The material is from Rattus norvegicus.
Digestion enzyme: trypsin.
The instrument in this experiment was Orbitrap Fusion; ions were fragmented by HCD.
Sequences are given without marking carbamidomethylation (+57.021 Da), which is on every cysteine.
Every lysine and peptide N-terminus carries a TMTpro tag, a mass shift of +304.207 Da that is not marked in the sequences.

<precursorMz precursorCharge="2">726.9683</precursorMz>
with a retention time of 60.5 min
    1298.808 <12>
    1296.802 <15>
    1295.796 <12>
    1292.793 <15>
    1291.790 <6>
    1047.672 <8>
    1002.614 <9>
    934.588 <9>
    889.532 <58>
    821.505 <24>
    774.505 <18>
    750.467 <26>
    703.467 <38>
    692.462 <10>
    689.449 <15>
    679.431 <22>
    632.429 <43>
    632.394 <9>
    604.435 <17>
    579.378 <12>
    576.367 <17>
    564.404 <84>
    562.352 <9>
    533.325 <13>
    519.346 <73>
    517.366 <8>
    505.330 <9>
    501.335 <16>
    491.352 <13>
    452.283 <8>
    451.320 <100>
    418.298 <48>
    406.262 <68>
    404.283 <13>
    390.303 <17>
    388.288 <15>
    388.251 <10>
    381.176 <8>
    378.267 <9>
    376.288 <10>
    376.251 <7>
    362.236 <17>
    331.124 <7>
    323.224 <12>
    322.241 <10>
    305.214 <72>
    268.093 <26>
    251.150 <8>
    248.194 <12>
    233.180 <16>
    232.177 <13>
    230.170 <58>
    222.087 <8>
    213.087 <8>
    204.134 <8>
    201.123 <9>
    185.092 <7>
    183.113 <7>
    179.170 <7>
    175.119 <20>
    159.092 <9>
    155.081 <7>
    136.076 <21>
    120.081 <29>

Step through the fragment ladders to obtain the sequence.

Neutral mass 1451.922 Da (precursor m/z 726.9683, 2+).

Starting from water plus a proton (19.018), the y series reads from the C-terminus:
y1 451.320: +432.302 = K(+304.21)
y2 564.404: +113.084 = L/I
y3 679.431: +115.027 = D
y4 750.467: +71.036 = A
y5 821.505: +71.038 = A
y6 934.588: +113.083 = L/I
y7 1047.672: +113.084 = L/I
Last y ion to whole peptide (MH+): 405.26 = T with the terminal +304.21

Starting from a proton (1.007), the b series reads from the N-terminus:
b1 406.262: +405.255 = T with the terminal +304.21
b2 519.346: +113.084 = L/I
b3 632.429: +113.083 = L/I
b4 703.467: +71.038 = A
b5 774.505: +71.038 = A
b6 889.532: +115.027 = D
b7 1002.614: +113.082 = L/I
Mass difference, last b ion to MH+ minus H2O: 432.30 = K(+304.21)

Assigned peptide TLLAADLK, theoretical mass 1451.921 Da. Telling L from I takes more than these masses.

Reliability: 0.99
Peak labels: 305.214 tag ion | 378.267 a1 | 406.262 b1 | 451.320 y1 | 491.352 a2 | 501.335 b2-18 | 519.346 b2 | 564.404 y2 | 604.435 a3 | 632.429 b3 | 679.431 y3 | 703.467 b4 | 750.467 y4 | 774.505 b5 | 821.505 y5 | 889.532 b6 | 934.588 y6 | 1002.614 b7 | 1047.672 y7